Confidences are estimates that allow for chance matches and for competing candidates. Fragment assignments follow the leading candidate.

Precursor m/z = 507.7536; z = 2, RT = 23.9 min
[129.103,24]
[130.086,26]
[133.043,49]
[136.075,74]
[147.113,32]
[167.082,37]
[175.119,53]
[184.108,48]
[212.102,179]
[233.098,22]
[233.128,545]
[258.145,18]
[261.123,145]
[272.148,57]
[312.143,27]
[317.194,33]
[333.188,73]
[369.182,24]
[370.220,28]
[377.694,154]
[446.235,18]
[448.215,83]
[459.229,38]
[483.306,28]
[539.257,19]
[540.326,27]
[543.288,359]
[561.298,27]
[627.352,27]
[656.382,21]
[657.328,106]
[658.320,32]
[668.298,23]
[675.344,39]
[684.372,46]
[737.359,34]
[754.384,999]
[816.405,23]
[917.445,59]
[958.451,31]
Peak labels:
m/z 175.119: y1 +R
m/z 317.194: y3 +AA
m/z 446.235: y4 +E
m/z 543.288: y5 +P
m/z 272.148: y5++
m/z 657.328: y6 +N
m/z 754.384: y7 +P
m/z 377.694: y7++
m/z 917.445: y8 +Y
m/z 459.229: y8++
m/z 261.123: b2 +PY
m/z 737.359: y7-NH3
m/z 369.182: y7-NH3++
m/z 233.128: a2
m/z 184.108: internal-PN-CO
m/z 212.102: internal-PN
m/z 136.075: imm Y
Ranked matches:
#1 PYPNPEAAR | secure, 99%
Modified residues: none
Chemical formula: C45H67N13O14
Theoretical neutral mass: 1013.4930 Da
Matched intensity: 79%
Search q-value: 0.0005
Protein: Cytochrome c1, heme protein, mitochondrial (Cyc1, Q9D0M3)
Protein positions: 178-186
Measured neutral mass: 1013.493 Da

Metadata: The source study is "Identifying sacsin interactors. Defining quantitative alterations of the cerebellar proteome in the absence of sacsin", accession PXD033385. Species listed for the study: Homo sapiens and Mus musculus. Conditions of this sample: strain: C57BL/6; material: cerebellum; genotype: Sacs knockout; extract: whole tissue lysate (8 M urea); method: Orbitrap Exploris 480. Digestion enzyme: trypsin. Tandem mass spectra were obtained by HCD.